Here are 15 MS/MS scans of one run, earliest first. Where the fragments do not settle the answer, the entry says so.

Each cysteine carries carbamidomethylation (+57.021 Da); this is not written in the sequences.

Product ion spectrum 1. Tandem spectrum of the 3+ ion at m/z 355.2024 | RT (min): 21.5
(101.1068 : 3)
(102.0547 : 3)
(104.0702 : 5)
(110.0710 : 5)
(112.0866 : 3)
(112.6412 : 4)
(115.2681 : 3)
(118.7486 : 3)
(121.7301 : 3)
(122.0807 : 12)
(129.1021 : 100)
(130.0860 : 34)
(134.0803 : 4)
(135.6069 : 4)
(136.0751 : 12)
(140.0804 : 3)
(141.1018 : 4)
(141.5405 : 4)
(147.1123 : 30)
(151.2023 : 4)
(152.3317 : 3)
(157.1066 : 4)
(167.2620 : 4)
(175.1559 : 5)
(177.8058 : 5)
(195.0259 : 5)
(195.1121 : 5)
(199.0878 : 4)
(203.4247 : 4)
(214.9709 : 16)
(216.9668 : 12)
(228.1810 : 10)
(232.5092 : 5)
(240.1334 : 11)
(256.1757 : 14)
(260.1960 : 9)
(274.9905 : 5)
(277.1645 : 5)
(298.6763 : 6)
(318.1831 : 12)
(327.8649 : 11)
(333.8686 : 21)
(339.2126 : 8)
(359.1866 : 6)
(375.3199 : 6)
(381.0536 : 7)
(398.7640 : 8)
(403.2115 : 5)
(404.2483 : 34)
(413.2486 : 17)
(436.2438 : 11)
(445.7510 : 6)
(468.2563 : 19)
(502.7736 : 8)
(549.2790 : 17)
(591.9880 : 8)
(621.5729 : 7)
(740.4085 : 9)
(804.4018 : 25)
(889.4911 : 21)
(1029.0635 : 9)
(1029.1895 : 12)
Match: RVM(ox)EKGSLK
Certainty: 0.99
Mods: oxidation on M3 | Formula: C44H82N14O14S | Calculated monoisotopic mass: 1062.5856 Da | Species: Homo sapiens | Neutral mass: 1062.585 Da
Identified fragments:
101.1068	immonium K
102.0547	immonium E
112.0866	immonium R-NH3
129.1021	y(1)-H2O
130.0860	y(1)-NH3
147.1123	y(1)
228.1810	a(2)
256.1757	b(2)
260.1960	y(2)
333.8686	prec-CH4SO(3+)
339.2126	b(3)-CH4SO
359.1866	b(6)(2+)
403.2115	b(3)
404.2483	y(4)
468.2563	b(4)-CH4SO
804.4018	b(7)

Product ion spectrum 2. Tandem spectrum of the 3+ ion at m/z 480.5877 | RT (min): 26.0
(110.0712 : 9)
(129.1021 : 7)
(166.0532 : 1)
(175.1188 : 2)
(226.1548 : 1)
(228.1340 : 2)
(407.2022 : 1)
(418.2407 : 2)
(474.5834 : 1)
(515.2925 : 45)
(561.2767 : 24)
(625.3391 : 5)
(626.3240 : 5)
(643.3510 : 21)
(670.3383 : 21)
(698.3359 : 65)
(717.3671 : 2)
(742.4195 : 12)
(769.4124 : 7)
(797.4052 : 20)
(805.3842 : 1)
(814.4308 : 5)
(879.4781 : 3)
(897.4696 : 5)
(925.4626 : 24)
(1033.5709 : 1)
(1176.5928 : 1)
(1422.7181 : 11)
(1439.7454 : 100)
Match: RSYPGHVQPATAR
Certainty: 0.99
Mods: none | Formula: C62H98N22O18 | Calculated monoisotopic mass: 1438.7429 Da | Species: Homo sapiens | Neutral mass: 1438.741 Da
Identified fragments:
110.0712	immonium H
175.1188	y(1)
228.1340	internal VQ
407.2022	b(3)
418.2407	y(4)
474.5834	prec-H2O(3+)
515.2925	y(5)
561.2767	b(5)
625.3391	y(6)-H2O
626.3240	y(6)-NH3
643.3510	y(6)
670.3383	a(6)
698.3359	b(6)
742.4195	y(7)
769.4124	a(7)
797.4052	b(7)
879.4781	y(8)
897.4696	a(8)
925.4626	b(8)
1176.5928	b(11)-H2O
1439.7454	prec

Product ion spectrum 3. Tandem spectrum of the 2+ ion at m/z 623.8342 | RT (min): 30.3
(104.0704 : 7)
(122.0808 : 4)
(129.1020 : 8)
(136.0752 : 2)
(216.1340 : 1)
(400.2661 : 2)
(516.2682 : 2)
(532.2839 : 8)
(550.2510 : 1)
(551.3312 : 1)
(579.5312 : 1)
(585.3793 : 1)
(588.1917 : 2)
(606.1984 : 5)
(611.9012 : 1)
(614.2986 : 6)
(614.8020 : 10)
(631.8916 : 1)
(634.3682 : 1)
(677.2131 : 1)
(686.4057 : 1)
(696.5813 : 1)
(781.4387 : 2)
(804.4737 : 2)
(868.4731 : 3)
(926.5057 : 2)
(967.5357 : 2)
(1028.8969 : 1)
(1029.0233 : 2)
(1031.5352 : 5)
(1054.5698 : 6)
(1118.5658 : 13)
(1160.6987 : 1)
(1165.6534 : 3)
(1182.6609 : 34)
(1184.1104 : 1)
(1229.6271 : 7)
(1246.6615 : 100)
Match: KSYSFIARM(ox)K
Certainty: 0.90
Mods: oxidation on M9 | Formula: C56H91N15O15S | Calculated monoisotopic mass: 1245.6540 Da | Species: Homo sapiens | Neutral mass: 1245.654 Da
Identified fragments:
129.1020	y(1)-H2O
136.0752	immonium Y
216.1340	b(2)
516.2682	y(8)(2+)
634.3682	y(5)
781.4387	y(6)
804.4737	y(7)-CH4SO
868.4731	y(7)
967.5357	y(8)-CH4SO
1031.5352	y(8)
1054.5698	y(9)-CH4SO
1118.5658	y(9)
1246.6615	prec

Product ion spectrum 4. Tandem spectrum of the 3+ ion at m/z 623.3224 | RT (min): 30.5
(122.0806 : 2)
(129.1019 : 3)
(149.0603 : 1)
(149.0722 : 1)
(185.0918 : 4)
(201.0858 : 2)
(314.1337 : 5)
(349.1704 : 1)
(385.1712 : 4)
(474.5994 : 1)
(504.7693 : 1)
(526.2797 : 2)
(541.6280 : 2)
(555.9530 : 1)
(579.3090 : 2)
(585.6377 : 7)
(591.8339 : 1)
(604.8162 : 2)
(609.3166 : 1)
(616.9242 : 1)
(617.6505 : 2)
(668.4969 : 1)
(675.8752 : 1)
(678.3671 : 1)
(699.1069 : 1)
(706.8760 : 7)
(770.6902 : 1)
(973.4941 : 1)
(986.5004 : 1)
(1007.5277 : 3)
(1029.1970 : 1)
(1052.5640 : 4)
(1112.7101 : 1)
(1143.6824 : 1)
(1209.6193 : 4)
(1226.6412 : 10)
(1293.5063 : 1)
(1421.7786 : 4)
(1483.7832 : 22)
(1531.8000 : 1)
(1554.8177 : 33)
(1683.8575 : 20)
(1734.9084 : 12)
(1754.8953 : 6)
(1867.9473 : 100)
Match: (ac)-AAEAAGGKYRSTVSKSKD
Certainty: 0.90
Mods: acetylation on the N-terminus | Formula: C78H130N24O29 | Calculated monoisotopic mass: 1866.9436 Da | Species: Homo sapiens | Neutral mass: 1866.945 Da
Identified fragments:
185.0918	b(2)
201.0858	internal AE
314.1337	b(3)
349.1704	y(3)
385.1712	b(4)
585.6377	y(17)(3+)
617.6505	prec-NH3(3+)
678.3671	y(12)(2+)
706.8760	y(13)(2+)
1483.7832	y(14)
1554.8177	y(15)
1683.8575	y(16)
1734.9084	b(17)
1754.8953	y(17)
1867.9473	prec

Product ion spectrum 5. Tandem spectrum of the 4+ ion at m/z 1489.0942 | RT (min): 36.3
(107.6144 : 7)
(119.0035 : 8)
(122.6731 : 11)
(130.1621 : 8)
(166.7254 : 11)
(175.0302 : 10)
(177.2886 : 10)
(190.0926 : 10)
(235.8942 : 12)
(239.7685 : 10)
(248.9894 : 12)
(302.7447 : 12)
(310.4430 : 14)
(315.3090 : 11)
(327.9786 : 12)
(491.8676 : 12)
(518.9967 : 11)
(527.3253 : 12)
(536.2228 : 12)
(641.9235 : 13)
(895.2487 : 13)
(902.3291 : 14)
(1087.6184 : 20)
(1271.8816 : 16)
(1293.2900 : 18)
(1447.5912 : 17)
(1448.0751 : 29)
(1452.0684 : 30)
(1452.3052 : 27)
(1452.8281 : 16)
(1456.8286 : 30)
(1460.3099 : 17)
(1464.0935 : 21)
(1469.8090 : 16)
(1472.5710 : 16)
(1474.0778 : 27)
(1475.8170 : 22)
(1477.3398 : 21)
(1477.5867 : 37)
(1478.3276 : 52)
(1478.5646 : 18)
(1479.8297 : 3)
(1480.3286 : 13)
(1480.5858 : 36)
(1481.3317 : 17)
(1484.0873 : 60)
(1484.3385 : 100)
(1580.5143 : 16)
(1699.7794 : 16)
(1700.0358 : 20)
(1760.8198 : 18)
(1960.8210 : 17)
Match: no peptide assigned
Neutral mass: 5952.348 Da

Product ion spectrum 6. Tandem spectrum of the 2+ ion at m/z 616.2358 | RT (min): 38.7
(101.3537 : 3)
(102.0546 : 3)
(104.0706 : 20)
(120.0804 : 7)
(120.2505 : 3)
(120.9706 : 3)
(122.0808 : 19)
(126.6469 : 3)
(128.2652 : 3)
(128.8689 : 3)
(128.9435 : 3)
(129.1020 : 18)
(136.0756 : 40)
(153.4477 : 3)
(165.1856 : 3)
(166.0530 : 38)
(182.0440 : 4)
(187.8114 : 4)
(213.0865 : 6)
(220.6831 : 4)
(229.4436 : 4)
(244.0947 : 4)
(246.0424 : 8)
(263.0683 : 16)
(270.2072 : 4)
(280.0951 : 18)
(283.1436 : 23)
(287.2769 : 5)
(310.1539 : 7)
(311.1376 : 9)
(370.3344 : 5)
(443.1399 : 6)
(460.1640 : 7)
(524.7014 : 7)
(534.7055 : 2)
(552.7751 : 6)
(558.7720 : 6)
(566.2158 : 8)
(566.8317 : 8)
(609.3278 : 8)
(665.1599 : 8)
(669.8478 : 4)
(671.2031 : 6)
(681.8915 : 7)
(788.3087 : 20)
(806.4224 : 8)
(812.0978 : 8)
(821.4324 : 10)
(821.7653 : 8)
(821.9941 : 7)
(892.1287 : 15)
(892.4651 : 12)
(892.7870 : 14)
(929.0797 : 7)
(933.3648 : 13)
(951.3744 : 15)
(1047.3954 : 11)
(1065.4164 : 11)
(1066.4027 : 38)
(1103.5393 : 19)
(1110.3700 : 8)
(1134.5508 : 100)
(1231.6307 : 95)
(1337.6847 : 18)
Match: unidentified
Neutral mass: 1230.457 Da

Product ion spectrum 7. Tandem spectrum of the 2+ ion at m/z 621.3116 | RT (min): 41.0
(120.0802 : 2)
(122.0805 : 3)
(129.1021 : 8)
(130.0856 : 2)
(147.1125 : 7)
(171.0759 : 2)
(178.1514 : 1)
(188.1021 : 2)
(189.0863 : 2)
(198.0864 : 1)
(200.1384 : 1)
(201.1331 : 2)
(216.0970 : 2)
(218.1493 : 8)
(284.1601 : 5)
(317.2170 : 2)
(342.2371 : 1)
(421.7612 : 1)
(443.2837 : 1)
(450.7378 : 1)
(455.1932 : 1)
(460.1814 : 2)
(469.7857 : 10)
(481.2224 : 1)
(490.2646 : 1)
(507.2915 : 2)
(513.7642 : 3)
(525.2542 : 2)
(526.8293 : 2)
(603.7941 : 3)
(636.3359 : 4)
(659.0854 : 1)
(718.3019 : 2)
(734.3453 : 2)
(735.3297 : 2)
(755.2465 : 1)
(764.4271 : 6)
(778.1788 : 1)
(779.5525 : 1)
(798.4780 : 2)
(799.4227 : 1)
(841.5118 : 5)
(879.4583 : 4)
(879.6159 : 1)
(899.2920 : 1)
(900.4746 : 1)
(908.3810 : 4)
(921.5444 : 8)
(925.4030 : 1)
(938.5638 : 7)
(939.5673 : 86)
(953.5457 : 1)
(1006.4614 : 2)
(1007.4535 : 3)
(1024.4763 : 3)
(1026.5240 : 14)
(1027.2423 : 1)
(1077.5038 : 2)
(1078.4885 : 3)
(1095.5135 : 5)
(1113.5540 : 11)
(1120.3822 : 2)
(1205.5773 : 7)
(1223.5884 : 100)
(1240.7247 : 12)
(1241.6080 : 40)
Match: no peptide assigned
Neutral mass: 1240.609 Da

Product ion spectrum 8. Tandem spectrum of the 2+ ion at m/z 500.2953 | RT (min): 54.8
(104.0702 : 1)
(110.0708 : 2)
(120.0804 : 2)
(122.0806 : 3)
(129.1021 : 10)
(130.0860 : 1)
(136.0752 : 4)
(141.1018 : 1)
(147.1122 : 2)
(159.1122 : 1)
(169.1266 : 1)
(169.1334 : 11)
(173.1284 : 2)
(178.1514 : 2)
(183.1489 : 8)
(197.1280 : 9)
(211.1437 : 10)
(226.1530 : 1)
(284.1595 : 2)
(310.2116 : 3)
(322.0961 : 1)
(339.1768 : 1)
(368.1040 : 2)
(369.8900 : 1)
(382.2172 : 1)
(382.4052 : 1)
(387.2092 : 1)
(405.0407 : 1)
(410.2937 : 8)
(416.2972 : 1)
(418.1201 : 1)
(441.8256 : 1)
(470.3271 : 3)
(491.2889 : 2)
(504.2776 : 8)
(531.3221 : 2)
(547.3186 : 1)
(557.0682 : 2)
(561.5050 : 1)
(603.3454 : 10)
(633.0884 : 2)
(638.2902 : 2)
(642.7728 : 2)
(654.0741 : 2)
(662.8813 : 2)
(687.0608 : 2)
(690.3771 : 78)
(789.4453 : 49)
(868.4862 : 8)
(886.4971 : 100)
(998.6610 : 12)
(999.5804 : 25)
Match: LPVSVSREL
Certainty: 0.90
Mods: none | Formula: C44H78N12O14 | Calculated monoisotopic mass: 998.5760 Da | Species: Homo sapiens | Neutral mass: 998.576 Da
Identified fragments:
169.1334	internal PV-CO
183.1489	a(2)
197.1280	internal PV
211.1437	b(2)
284.1595	internal PVS
310.2116	b(3)
491.2889	prec-H2O(2+)
504.2776	y(4)
603.3454	y(5)
690.3771	y(6)
789.4453	y(7)
868.4862	b(8)
886.4971	y(8)
999.5804	prec

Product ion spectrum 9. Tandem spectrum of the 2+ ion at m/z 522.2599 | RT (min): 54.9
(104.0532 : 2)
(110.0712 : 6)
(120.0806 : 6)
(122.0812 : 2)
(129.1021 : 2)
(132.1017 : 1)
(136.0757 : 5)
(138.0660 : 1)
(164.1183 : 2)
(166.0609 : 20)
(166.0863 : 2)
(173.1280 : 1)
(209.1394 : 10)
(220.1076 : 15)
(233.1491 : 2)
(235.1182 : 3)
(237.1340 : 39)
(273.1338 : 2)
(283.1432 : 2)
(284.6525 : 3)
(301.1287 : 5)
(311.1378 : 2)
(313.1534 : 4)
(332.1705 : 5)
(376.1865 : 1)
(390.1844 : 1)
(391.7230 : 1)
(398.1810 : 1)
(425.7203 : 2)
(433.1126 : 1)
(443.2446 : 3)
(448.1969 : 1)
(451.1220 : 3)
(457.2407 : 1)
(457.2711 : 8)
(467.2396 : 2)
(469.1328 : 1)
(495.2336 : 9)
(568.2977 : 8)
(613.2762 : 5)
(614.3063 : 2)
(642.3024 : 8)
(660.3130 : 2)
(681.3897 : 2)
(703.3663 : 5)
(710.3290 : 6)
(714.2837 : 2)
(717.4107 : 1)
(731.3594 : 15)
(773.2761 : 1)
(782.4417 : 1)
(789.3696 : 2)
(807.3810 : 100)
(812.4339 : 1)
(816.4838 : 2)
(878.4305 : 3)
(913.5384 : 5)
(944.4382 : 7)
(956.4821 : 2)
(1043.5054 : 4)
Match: VHPPHYFF
Certainty: 0.99
Mods: none | Formula: C54H66N12O10 | Calculated monoisotopic mass: 1042.5025 Da | Species: Homo sapiens | Neutral mass: 1042.505 Da
Identified fragments:
110.0712	immonium H
120.0806	immonium F
136.0757	immonium Y
166.0863	y(1)
209.1394	a(2)
235.1182	internal HP
237.1340	b(2)
273.1338	internal HY-CO
283.1432	internal YF-CO
284.6525	b(5)(2+)
301.1287	internal HY
311.1378	internal YF
313.1534	y(2)
332.1705	internal HPP
398.1810	internal PHY
448.1969	internal HYF
495.2336	internal PPHY
568.2977	b(5)
613.2762	y(4)
642.3024	internal PPHYF
703.3663	a(6)
710.3290	y(5)
731.3594	b(6)
807.3810	y(6)
878.4305	b(7)
944.4382	y(7)
1043.5054	prec

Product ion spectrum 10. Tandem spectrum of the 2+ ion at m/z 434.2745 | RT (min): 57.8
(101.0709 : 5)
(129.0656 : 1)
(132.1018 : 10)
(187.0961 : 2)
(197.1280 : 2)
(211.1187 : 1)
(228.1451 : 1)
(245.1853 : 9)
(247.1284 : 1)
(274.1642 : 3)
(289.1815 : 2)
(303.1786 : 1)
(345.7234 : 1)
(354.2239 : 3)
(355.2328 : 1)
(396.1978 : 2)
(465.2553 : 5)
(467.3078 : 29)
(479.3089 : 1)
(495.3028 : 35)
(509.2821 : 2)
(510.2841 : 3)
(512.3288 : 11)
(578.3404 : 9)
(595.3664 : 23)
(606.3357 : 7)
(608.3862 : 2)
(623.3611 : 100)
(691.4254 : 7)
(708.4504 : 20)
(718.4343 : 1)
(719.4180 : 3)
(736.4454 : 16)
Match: no reliable match
Neutral mass: 866.534 Da

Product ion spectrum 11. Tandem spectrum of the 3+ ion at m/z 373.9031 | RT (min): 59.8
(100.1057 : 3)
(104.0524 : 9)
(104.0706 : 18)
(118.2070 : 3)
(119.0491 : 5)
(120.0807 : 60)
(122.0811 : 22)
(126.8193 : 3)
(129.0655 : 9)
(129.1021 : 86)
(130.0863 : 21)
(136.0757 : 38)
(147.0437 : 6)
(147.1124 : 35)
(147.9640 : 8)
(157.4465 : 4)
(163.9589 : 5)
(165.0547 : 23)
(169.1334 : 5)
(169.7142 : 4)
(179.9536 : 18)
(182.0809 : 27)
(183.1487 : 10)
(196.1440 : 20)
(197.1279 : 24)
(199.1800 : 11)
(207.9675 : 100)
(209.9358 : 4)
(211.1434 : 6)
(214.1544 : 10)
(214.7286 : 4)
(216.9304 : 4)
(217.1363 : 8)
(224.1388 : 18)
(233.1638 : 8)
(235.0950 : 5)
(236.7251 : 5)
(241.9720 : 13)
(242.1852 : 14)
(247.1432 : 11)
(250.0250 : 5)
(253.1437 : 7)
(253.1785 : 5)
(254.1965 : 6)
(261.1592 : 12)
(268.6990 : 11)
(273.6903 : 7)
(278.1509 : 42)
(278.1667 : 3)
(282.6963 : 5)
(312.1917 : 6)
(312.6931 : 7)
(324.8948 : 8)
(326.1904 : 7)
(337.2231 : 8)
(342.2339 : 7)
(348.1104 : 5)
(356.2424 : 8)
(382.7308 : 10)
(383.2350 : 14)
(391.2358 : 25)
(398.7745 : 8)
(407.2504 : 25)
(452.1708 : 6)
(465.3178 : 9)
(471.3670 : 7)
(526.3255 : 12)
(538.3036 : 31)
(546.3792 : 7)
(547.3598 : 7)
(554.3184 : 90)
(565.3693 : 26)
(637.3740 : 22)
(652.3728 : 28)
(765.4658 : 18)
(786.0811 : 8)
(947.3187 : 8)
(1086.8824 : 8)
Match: no confident match
Neutral mass: 1118.687 Da

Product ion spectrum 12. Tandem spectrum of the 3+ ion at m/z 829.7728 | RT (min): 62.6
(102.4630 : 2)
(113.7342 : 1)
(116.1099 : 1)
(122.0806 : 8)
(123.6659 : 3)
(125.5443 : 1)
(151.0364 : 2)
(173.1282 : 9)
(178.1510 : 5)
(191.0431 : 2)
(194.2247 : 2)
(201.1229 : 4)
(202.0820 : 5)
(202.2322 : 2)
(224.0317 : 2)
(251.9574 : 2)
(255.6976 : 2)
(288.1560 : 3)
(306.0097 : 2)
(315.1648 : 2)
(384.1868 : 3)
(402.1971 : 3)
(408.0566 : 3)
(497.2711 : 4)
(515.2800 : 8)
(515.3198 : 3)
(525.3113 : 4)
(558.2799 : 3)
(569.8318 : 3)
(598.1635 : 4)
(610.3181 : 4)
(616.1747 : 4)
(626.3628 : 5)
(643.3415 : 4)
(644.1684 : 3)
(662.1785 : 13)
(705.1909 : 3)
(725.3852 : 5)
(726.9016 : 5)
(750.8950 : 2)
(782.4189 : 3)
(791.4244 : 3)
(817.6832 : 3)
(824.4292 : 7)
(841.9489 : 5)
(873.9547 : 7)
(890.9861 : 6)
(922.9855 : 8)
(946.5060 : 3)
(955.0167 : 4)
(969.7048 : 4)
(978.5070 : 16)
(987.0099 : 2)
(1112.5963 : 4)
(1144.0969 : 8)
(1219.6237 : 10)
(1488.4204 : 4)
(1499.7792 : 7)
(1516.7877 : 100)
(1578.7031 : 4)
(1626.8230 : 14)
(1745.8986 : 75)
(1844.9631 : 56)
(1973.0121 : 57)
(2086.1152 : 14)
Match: no reliable match
Neutral mass: 2486.297 Da

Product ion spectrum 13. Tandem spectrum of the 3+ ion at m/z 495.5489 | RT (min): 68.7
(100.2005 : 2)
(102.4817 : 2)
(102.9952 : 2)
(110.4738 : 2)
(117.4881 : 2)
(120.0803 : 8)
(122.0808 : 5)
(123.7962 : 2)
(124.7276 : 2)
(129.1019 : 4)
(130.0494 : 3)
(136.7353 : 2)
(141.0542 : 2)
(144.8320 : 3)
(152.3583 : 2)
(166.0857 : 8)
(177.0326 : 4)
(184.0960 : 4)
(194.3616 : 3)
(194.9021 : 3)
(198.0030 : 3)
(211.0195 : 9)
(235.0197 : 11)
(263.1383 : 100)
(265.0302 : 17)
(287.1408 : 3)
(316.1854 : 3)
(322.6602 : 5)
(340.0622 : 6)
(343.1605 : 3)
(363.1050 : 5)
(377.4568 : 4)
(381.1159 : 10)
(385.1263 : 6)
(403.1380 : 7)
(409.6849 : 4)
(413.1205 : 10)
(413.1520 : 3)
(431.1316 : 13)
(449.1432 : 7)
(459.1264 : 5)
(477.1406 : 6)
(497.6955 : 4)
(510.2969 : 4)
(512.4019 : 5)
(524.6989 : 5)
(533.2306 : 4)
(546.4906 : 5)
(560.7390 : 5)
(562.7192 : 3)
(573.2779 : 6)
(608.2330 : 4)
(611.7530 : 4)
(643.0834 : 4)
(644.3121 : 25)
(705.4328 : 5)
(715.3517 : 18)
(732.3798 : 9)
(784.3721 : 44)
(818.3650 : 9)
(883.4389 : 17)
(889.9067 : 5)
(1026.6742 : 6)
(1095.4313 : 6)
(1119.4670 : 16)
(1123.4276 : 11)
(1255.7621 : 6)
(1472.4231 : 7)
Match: unidentified
Neutral mass: 1483.625 Da

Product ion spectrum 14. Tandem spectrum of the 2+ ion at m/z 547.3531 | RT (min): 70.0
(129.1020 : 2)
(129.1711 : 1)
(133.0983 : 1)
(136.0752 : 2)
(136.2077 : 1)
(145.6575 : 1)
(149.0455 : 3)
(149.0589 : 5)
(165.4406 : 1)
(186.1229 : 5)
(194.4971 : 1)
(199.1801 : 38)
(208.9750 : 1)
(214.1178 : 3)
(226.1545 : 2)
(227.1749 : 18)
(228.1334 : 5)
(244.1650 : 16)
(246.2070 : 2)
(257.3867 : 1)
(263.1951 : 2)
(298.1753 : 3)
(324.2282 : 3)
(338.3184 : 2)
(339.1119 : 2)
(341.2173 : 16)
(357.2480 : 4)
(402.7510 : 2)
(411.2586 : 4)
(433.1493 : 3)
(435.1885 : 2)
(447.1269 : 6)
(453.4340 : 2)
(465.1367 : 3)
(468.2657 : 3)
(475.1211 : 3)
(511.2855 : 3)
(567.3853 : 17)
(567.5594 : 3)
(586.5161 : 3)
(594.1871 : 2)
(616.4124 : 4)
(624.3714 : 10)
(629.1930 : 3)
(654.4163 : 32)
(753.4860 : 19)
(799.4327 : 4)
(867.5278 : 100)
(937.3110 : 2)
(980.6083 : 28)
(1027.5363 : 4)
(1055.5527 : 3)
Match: no peptide assigned
Neutral mass: 1092.692 Da

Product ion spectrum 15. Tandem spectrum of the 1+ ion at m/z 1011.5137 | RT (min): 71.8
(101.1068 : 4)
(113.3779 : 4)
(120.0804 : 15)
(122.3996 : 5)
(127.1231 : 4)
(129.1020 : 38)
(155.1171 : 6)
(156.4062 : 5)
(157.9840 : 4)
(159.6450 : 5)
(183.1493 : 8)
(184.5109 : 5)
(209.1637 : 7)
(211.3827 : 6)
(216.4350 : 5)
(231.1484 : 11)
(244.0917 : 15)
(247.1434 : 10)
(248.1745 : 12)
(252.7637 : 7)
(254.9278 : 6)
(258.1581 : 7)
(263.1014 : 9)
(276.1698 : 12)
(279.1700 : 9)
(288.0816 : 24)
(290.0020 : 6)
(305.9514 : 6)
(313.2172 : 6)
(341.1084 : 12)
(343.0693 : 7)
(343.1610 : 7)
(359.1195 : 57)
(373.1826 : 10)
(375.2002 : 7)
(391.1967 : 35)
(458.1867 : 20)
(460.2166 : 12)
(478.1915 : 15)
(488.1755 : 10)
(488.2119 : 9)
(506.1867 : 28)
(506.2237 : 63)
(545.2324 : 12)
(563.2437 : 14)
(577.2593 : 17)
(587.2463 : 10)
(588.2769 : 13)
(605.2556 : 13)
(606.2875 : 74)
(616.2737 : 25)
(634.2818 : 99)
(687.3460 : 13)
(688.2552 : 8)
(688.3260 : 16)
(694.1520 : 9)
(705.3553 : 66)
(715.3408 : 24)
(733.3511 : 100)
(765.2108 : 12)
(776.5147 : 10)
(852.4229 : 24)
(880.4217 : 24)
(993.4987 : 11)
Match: KFDDGAVFL
Certainty: 0.99
Mods: none | Formula: C48H70N10O14 | Calculated monoisotopic mass: 1010.5073 Da | Species: Homo sapiens | Neutral mass: 1010.506 Da
Identified fragments:
101.1068	a(1)
120.0804	immonium F
244.0917	internal DGA
247.1434	internal VF
248.1745	a(2)
263.1014	internal FD
276.1698	b(2)
279.1700	y(2)
288.0816	internal DDG
343.1610	internal DGAV
359.1195	internal DDGA
375.2002	internal GAVF
391.1967	b(3)
488.2119	b(4)-H2O
506.2237	b(4)
545.2324	b(5)-H2O
563.2437	b(5)
606.2875	a(6)
616.2737	b(6)-H2O
634.2818	b(6)
705.3553	a(7)
715.3408	b(7)-H2O
733.3511	b(7)
852.4229	a(8)
880.4217	b(8)
993.4987	prec-H2O

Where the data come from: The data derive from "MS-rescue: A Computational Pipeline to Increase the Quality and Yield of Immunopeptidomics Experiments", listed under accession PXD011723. organism=Homo sapiens. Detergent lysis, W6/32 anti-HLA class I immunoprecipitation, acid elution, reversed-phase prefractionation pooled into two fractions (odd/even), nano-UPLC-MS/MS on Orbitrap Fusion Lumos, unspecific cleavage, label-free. Note that the peptides were measured with no protease digestion. The measurements were made on Orbitrap Fusion Lumos.